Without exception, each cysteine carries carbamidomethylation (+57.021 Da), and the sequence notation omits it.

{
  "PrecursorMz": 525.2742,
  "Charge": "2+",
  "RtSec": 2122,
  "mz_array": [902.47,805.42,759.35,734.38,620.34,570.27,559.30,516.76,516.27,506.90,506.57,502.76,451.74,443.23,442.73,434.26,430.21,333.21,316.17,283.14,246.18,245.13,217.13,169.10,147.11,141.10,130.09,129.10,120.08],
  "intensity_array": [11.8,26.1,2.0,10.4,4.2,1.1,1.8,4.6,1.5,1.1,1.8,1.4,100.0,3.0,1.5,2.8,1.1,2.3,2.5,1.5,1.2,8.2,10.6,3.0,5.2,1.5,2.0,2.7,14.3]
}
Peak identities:
147.11,y1
246.18,y2
333.21,y3
434.26,y4
620.34,y5
734.38,y6
805.42,y7
902.47,y8
451.74,y8^2+
245.13,b2
316.17,b3
430.21,b4
129.10,y1-H2O
130.09,y1-NH3
442.73,y8-H2O^2+
443.23,y8-NH3^2+
217.13,a2
516.27,precursor-H2O^2+
516.76,precursor-NH3^2+
141.10,internal-PA-CO
169.10,internal-PA
283.14,internal-PAN
570.27,internal-PANWT
120.08,imm. F
Top hit: FPANWTSVK (secure)
Modifications: none
Formula: C50H72N12O13
Theoretical neutral mass: 1048.5342 Da
Mass error: -0.3 ppm
Cleavages seen: 8 of 8
Observed mass: 1048.534 Da
Order taken from the database: none

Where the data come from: Recorded for this sample: run type: standard. Method used for fragmentation: HCD. Source: synthetic peptides.